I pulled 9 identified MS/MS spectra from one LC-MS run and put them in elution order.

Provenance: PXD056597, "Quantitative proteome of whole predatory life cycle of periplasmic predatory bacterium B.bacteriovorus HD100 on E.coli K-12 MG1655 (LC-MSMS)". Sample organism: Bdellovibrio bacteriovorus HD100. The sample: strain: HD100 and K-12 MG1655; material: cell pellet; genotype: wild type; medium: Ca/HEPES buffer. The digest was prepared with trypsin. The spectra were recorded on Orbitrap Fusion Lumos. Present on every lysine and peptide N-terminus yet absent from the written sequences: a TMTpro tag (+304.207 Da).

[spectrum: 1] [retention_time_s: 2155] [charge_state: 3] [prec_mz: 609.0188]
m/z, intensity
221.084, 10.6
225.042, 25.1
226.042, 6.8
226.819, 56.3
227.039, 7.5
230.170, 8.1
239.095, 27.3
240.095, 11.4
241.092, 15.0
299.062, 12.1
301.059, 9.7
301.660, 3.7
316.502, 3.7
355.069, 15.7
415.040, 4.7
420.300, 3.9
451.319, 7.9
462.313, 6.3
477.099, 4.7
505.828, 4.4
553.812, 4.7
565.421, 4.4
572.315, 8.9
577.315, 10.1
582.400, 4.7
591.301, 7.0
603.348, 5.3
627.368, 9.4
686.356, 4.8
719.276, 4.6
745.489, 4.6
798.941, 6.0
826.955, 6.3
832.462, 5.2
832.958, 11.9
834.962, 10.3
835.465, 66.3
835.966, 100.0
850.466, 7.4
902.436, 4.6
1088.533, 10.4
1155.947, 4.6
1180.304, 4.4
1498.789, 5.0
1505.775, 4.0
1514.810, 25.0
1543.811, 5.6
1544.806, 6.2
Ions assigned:
ion	m/z
y5	572.315
y6	686.356
y8	902.436
y10	1088.533
b3 2+	462.313
b4 2+	505.828
b6 2+	627.368
p-NH3 3+	603.348
Candidate sequences:
  KSVSENPSNVR (prob. 90%)
Chemical formula: C65[13C]14H135N19[15N]4O25; Monoisotopic mass: 1824.0351 Da; Backbone bonds with an ion: 5 of 10; Species: Bdellovibrio bacteriovorus; Measured neutral mass: 1824.035 Da

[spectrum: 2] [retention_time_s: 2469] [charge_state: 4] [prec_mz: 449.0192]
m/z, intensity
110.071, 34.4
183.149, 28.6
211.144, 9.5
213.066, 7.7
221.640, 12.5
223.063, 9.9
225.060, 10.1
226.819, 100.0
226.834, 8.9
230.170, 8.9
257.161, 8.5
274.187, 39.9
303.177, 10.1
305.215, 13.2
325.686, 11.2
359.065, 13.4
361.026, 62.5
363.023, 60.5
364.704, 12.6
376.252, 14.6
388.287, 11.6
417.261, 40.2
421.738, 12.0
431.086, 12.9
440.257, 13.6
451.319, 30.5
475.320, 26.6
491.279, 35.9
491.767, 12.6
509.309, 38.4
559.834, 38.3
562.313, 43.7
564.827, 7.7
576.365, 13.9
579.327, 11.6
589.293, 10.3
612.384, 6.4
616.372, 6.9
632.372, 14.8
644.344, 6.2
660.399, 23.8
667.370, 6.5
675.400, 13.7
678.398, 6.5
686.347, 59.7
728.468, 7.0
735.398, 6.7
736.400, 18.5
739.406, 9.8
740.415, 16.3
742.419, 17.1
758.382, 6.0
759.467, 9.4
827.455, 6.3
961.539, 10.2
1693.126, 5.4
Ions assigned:
ion	m/z
y7 2+	509.309
y8 2+	559.834
y9 2+	616.372
b2	491.279
b3	562.313
b4	675.400
cleaved tag	305.215
Candidate sequences:
  GEALTGGAQKPR (prob. 90%)
Chemical formula: C65[13C]14H135N19[15N]4O23; Monoisotopic mass: 1792.0452 Da; Backbone bonds with an ion: 4 of 11; Species: Bdellovibrio bacteriovorus; Measured neutral mass: 1792.048 Da

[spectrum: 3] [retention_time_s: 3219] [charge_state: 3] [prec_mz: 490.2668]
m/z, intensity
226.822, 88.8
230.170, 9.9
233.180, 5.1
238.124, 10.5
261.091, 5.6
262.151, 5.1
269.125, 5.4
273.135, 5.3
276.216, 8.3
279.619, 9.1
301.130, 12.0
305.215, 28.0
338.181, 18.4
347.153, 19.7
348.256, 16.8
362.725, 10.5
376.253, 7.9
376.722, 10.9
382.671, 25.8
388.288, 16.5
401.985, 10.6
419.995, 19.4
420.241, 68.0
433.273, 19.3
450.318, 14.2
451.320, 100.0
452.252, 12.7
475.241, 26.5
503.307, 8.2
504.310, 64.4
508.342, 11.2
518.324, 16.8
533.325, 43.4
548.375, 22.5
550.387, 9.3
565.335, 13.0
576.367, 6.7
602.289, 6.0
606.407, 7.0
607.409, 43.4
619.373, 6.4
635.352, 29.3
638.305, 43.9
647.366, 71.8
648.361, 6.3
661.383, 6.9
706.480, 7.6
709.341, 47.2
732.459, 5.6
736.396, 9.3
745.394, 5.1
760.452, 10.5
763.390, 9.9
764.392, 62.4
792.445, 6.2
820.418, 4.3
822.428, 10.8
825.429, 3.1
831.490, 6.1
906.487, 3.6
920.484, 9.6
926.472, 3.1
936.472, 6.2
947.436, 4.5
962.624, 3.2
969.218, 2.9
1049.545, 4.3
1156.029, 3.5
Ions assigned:
ion	m/z
y2	338.181
y3	475.241
y3 2+	238.124
y4	638.305
y5	709.341
y6	822.428
y7	936.472
y8	1049.545
b1	420.241
b2	533.325
b3	647.366
b4	760.452
b5	831.490
a3	619.373
a4	732.459
cleaved tag	305.215
Candidate sequences:
  DINLAYHYR (prob. 95%)
Chemical formula: C61[13C]7H102N16[15N]2O18; Monoisotopic mass: 1467.7795 Da; Backbone bonds with an ion: 7 of 8; Species: Bdellovibrio bacteriovorus; Measured neutral mass: 1467.779 Da
Looks chimeric with: QAMEVGVK (3+, m/z 490.63): y1 451.320, b2 504.310, y2 550.387, y3 607.409, b3 635.352, y4 706.480, b4 764.392, b6 920.484

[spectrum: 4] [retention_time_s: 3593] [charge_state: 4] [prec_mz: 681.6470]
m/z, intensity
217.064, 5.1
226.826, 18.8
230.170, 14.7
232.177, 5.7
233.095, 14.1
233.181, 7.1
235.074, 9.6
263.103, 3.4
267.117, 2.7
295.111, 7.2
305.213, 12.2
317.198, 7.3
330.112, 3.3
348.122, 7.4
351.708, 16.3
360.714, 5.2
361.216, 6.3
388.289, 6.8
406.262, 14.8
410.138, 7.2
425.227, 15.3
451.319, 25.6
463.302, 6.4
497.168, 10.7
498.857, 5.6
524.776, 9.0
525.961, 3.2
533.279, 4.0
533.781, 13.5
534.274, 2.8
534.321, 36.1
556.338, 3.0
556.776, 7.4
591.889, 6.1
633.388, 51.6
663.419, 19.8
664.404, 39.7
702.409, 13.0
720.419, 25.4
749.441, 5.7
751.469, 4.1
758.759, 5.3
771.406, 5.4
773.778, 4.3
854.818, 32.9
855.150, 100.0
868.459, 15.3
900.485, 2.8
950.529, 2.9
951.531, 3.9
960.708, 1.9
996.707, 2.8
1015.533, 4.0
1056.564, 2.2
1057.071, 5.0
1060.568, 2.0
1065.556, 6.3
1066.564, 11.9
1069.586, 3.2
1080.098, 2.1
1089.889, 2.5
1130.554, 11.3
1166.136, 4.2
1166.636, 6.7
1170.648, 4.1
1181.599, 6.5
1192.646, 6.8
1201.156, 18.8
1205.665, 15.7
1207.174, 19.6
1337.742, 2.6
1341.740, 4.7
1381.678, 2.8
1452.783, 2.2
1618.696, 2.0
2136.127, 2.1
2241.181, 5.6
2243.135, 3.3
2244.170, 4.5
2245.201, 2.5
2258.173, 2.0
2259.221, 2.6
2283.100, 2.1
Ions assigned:
ion	m/z
y1	451.319
y3	996.707
y3 2+	498.857
y5 2+	591.889
y8 2+	749.441
b1	406.262
b3 2+	463.302
b4 2+	556.338
b6	1341.740
b8 2+	771.406
cleaved tag	305.213
Candidate sequences:
  TSKWDDAEGELKK (prob. 90%)
Chemical formula: C97[13C]28H203N21[15N]8O36; Monoisotopic mass: 2722.5648 Da; Backbone bonds with an ion: 8 of 12; Species: Bdellovibrio bacteriovorus; Measured neutral mass: 2722.559 Da

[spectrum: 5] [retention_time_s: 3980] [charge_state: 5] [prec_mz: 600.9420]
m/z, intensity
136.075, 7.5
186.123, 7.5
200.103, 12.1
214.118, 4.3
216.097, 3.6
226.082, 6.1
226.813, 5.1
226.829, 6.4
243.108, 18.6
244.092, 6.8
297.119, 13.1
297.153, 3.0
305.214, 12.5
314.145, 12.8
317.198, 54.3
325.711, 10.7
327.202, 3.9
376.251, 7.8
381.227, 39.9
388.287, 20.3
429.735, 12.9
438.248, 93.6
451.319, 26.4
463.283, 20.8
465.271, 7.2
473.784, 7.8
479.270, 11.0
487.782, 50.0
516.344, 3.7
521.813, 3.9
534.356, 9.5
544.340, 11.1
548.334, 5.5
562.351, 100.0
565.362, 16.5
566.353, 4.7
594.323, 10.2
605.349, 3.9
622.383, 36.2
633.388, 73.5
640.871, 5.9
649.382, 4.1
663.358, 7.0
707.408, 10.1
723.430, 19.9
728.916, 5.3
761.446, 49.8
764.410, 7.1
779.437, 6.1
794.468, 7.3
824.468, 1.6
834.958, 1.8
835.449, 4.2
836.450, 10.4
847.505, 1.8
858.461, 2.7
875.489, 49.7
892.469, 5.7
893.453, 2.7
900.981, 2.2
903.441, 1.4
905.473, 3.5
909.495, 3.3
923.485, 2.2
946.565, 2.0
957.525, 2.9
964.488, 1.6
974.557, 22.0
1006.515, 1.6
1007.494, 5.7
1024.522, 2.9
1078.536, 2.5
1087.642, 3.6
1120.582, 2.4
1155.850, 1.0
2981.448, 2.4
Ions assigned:
ion	m/z
y1	451.319
y2	565.362
y3	622.383
y4	723.430
y5	794.468
y6	909.495
y7	1024.522
y8 2+	728.916
y9 2+	779.437
y11 2+	900.981
y12 2+	957.525
b1	376.251
b2	463.283
b3	562.351
b4	633.388
b5	761.446
b6	875.489
b7	974.557
b8	1087.642
y2-NH3	548.334
y6-NH3	892.469
y7-H2O	1006.515
y7-NH3	1007.494
y10-H2O 2+	834.958
y10-NH3 2+	835.449
b3-H2O	544.340
b6-NH3	858.461
a3	534.356
a7	946.565
NV-CO internal	186.123
AQ internal	200.103
NV internal	214.118
NE-CO internal	216.097
NE-H2O internal	226.082
QN internal	243.108
NE internal	244.092
AQN internal	314.145
NVI internal	327.202
TKD internal	649.382
KDD internal	663.358
TKDD internal	764.410
cleaved tag	305.214
Candidate sequences:
  ASVAQNVILNETKDDATGNK (prob. 99%)
Chemical formula: C110[13C]21H221N29[15N]6O43; Monoisotopic mass: 2999.6709 Da; Backbone bonds with an ion: 18 of 19; Species: Bdellovibrio bacteriovorus; Measured neutral mass: 2999.674 Da

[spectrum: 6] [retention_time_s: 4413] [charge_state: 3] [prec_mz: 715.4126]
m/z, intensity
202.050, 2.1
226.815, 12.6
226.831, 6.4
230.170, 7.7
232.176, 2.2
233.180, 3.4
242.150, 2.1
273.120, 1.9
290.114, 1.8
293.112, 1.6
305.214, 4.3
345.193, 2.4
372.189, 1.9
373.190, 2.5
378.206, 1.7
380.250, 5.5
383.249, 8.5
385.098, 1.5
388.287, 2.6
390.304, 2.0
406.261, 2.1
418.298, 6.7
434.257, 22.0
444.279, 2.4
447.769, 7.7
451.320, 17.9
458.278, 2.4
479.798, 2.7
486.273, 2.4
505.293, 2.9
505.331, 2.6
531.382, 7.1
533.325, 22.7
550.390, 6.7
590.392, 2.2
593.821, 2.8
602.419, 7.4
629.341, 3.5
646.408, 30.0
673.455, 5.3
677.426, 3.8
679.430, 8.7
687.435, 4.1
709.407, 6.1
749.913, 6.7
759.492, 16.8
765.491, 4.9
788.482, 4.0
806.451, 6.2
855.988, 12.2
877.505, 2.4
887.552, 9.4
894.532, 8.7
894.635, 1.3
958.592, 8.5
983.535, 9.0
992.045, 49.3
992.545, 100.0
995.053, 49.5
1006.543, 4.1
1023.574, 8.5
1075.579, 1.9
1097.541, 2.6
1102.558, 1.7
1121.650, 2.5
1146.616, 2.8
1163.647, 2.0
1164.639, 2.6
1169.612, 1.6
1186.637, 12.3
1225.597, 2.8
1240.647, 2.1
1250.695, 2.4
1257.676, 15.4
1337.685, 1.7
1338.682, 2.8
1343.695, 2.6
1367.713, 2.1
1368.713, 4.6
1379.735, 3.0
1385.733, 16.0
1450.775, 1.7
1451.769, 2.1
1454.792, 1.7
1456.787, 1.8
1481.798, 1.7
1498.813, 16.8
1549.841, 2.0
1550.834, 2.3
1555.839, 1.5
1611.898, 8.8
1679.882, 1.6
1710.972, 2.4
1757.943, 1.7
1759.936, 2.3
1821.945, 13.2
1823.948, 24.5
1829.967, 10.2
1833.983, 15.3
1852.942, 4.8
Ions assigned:
ion	m/z
y4	765.491
y4 2+	383.249
y5	894.532
y5 2+	447.769
y6	1023.574
y7	1186.637
y7 2+	593.821
y8	1257.676
y8 2+	629.341
y9	1385.733
y10	1498.813
y10 2+	749.913
y11	1611.898
y11 2+	806.451
y12	1710.972
y12 2+	855.988
b1	434.257
b2	533.325
b3	646.408
b4	759.492
b5	887.552
b6	958.592
b7	1121.650
b8	1250.695
b9	1379.735
b10	1450.775
y2-NH3	590.392
y3-NH3	677.426
y5-NH3	877.505
y6-NH3	1006.543
y7-NH3	1169.612
y8-NH3	1240.647
y9-H2O	1367.713
y9-NH3	1368.713
y10-NH3	1481.798
a1	406.261
a2	505.331
p-H2O 3+	709.407
cleaved tag	305.214
b10 13C	1451.769
Candidate sequences:
  EVILQAYEEASKR (prob. 99%)
Chemical formula: C83[13C]14H160N20[15N]4O29; Monoisotopic mass: 2143.2134 Da; Backbone bonds with an ion: 10 of 12; Species: Bdellovibrio bacteriovorus; Measured neutral mass: 2143.216 Da

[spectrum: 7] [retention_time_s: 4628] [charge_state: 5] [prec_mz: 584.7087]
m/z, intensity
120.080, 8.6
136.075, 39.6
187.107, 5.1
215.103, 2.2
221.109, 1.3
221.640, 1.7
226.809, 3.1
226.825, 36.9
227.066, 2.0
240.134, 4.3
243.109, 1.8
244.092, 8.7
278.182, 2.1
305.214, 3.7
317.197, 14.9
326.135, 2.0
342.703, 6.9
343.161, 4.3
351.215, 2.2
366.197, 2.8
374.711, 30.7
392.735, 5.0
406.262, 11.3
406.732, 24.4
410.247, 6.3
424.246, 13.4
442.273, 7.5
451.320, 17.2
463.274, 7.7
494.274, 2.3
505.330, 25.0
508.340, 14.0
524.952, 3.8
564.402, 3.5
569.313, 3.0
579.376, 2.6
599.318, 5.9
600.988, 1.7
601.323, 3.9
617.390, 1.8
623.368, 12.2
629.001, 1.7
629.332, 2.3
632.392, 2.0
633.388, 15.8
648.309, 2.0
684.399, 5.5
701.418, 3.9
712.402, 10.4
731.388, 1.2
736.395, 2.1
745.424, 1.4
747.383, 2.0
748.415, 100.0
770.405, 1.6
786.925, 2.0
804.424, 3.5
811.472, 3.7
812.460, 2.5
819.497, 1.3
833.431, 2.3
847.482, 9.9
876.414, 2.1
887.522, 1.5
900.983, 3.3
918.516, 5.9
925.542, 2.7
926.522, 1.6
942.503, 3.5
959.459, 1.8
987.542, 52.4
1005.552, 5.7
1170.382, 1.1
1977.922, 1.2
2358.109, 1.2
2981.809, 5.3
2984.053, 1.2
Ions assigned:
ion	m/z
y1	451.320
y2	508.340
y3	623.368
y4	770.405
b1	442.273
b1 2+	221.640
b2 2+	278.182
b3	684.399
b3 2+	342.703
b4	812.460
b4 2+	406.732
b5	925.542
b5 2+	463.274
b7 2+	569.313
b11 2+	786.925
b11 3+	524.952
b13 2+	900.983
b13 3+	600.988
b14-H2O 2+	942.503
NVE internal	343.161
PDLAHN internal	648.309
imm. F	120.080
cleaved tag	305.214
Candidate sequences:
  HLEQLPDLAHNVETFTM(ox)DGK (prob. 98%)
Chemical formula: C116[13C]14H205N29[15N]4O40S; Monoisotopic mass: 2918.5093 Da; Backbone bonds with an ion: 12 of 19; Species: Bdellovibrio bacteriovorus; Measured neutral mass: 2918.507 Da

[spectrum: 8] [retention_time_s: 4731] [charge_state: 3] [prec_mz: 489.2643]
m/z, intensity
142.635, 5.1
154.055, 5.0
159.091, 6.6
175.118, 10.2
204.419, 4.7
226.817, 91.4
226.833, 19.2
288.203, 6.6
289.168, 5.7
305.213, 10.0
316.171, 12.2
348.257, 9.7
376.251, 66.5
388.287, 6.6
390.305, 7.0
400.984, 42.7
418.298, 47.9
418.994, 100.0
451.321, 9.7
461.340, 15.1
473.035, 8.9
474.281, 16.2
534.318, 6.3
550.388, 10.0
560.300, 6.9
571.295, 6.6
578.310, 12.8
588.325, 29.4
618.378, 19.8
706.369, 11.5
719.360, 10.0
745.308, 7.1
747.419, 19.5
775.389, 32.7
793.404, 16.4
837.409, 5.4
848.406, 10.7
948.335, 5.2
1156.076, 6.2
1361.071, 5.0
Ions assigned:
ion	m/z
y1	175.118
y2	288.203
y3	474.281
y4	588.325
y5	719.360
y6	848.406
b1	418.298
b3	618.378
b4	747.419
y4-NH3	571.295
a1	390.305
a2	461.340
imm. W	159.091
cleaved tag	305.213
Candidate sequences:
  LAEEMNWIR (prob. 99%)
Chemical formula: C59[13C]7H105N15[15N]2O18S; Monoisotopic mass: 1464.7720 Da; Backbone bonds with an ion: 7 of 8; Species: Bdellovibrio bacteriovorus; Measured neutral mass: 1464.771 Da

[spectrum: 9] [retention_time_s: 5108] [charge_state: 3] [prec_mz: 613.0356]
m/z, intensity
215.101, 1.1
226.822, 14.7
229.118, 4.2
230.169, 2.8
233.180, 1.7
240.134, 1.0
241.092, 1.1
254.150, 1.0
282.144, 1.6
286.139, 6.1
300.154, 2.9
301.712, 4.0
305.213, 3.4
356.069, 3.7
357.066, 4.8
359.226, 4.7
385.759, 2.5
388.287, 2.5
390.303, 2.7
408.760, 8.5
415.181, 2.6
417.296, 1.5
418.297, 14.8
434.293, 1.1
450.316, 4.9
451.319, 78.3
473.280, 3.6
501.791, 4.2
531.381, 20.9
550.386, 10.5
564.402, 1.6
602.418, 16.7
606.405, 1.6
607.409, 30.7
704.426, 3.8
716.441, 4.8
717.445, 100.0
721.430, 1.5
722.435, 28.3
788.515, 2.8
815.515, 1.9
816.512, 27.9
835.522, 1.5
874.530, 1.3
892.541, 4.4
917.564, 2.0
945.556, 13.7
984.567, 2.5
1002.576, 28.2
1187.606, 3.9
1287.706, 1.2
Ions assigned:
ion	m/z
y1	451.319
y2	550.386
y3	607.409
y4	722.435
y5	835.522
y6	892.541
b1	418.297
b2	531.381
b3	602.418
b4	717.445
b5	816.512
b6	945.556
b7	1002.576
b10	1287.706
y1-NH3	434.293
y4-H2O	704.426
y6-H2O	874.530
b7-H2O	984.567
a1	390.303
a5	788.515
a6	917.564
DV internal	215.101
VE internal	229.118
ADV internal	286.139
LAD internal	300.154
ADVE internal	415.181
cleaved tag	305.213
Candidate sequences:
  LLADVEGLDGVK (prob. 99%)
Chemical formula: C70[13C]14H143N15[15N]4O25; Monoisotopic mass: 1836.0854 Da; Backbone bonds with an ion: 11 of 11; Species: Bdellovibrio bacteriovorus; Measured neutral mass: 1836.085 Da